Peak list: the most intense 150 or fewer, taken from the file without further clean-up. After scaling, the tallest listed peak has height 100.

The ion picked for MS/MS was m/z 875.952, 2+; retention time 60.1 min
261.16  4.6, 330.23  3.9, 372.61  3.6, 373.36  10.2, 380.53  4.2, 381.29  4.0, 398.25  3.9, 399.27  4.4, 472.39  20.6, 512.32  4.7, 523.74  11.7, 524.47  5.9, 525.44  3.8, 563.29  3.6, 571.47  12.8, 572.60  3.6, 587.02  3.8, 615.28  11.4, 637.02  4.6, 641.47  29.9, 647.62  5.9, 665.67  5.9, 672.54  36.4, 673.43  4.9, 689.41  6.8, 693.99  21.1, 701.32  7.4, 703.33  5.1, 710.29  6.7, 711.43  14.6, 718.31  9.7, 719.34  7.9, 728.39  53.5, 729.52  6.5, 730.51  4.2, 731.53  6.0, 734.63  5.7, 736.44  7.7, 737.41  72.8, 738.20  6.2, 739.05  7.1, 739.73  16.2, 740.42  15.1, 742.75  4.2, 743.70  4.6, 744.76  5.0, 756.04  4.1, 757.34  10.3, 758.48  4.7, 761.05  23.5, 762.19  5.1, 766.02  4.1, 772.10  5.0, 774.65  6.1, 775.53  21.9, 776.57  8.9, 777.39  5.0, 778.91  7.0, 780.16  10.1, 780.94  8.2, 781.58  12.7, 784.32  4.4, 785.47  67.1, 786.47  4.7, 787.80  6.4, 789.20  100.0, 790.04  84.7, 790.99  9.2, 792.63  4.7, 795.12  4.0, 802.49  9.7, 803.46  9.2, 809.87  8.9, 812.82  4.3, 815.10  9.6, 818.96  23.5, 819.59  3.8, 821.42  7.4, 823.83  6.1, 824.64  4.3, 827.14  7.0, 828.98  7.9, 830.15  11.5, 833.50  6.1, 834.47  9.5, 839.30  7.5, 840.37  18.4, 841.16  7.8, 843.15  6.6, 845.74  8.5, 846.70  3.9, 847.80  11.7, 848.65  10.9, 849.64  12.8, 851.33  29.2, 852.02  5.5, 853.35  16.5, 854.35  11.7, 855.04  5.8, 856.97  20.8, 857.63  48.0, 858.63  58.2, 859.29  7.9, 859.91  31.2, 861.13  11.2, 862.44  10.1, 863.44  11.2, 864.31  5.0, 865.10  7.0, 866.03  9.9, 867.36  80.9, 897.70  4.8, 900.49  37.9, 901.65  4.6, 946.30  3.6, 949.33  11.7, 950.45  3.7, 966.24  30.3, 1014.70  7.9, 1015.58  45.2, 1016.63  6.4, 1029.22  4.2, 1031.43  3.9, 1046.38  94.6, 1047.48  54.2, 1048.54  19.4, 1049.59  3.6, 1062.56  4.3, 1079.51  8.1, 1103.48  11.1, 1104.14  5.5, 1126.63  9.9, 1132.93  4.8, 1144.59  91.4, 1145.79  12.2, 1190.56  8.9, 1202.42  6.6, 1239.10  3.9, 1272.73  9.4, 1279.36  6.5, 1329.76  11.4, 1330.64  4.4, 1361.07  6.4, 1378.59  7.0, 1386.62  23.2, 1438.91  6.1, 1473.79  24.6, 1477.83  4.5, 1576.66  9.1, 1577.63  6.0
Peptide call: NYSGGKEDDITVVVVR
Certainty: 0.99
Modifications: none
Elemental formula: C75H123N21O27
Matched intensity: 35%
Cleavages seen: 15 of 15
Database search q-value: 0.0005
Protein match: Protein phosphatase 2C homolog 7, mitochondrial (PTC7, P38797)
Residues whose order the peaks leave open: none
Fragment assignments:
| m/z | ion |
|---|---|
| 373.36 | y3 |
| 472.39 | y4 |
| 571.47 | y5 |
| 572.60 | y5 iso1 |
| 672.54 | y6 |
| 673.43 | y6 iso1 |
| 693.99 | y13^2 |
| 718.31 | b7-H2O |
| 736.44 | b7 |
| 737.41 | y14^2 |
| 785.47 | y7 |
| 786.47 | y7 iso1 |
| 818.96 | y15^2 |
| 851.33 | b8 |
| 867.36 | parent-H2O^2 |
| 900.49 | y8 |
| 901.65 | y8 iso1 |
| 949.33 | b9-NH3 |
| 950.45 | b9-NH3 iso1 |
| 966.24 | b9 |
| 1015.58 | y9 |
| 1016.63 | y9 iso1 |
| 1079.51 | b10 |
| 1144.59 | y10 |
| 1145.79 | y10 iso1 |
| 1272.73 | y11 |
| 1329.76 | y12 |
| 1330.64 | y12 iso1 |
| 1378.59 | b13 |
| 1386.62 | y13 |
| 1473.79 | y14 |
| 1477.83 | b14 |
| 1576.66 | b15 |
| 1577.63 | b15 iso1 |

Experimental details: Source organism: Saccharomyces cerevisiae. Recorded for this sample: material: daughter cells; treatment: alpha-factor synchronization; time: one cell cycle after G1 release; fraction: fraction 5. The sample was digested using trypsin. Spectra from LTQ Orbitrap. Expect fragment mass errors of up to 0.5 m/z.